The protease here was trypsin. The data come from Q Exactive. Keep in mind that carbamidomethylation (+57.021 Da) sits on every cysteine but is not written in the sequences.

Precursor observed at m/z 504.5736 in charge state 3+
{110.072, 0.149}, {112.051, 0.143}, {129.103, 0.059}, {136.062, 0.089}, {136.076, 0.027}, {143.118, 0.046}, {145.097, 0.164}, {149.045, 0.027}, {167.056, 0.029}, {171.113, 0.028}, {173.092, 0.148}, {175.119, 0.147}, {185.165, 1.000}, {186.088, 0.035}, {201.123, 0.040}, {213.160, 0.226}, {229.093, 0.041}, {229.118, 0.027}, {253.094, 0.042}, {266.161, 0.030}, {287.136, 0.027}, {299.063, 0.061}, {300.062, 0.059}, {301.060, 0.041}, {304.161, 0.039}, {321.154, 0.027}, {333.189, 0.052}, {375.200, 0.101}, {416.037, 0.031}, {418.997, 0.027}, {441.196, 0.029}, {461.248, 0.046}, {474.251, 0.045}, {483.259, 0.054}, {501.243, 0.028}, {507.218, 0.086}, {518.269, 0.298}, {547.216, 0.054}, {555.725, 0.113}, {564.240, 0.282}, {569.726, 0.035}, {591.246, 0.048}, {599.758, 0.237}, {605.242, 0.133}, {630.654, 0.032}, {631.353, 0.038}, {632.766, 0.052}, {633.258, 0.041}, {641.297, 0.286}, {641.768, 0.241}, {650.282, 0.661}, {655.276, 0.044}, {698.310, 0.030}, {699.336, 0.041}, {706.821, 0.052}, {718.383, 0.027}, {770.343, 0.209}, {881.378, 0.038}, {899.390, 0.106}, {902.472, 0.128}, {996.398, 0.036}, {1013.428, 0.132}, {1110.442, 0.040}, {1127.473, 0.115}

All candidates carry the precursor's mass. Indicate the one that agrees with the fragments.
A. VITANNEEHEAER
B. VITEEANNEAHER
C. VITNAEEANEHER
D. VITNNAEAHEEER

The answer is A, VITANNEEHEAER.

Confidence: 0.99
Fragment matches:
| m/z | ion |
|---|---|
| 185.17 | a(2) |
| 650.28 | y(11)++ |
| 641.30 | y(5) |
| 564.24 | y(9)++ |
| 641.77 | y(11)-NH3++ |
| 599.76 | y(10)++ |
| 213.16 | b(2) |
| 770.34 | y(6) |
| 145.10 | int(TA-CO) |
| 110.07 | imm. H |
| 173.09 | int(TA) |
| 175.12 | y(1) |
| 1013.43 | y(8) |
| 1127.47 | y(9) |
| 555.73 | y(9)-NH3++ |
| 899.39 | y(7) |
| 375.20 | y(3) |
| 507.22 | y(8)++ |
| 706.82 | y(12)++ |
| 591.25 | y(10)-NH3++ |
| 229.09 | int(NN) |
| 1110.44 | y(9)-NH3 |
| 304.16 | y(2) |
| 881.38 | y(7)-H2O |
| 996.40 | y(8)-NH3 |
| 186.09 | int(AN) |
| 698.31 | y(12)-NH3++ |
| 441.20 | y(7)-H2O++ |
| 321.15 | y(5)++ |
| 287.14 | y(2)-NH3 |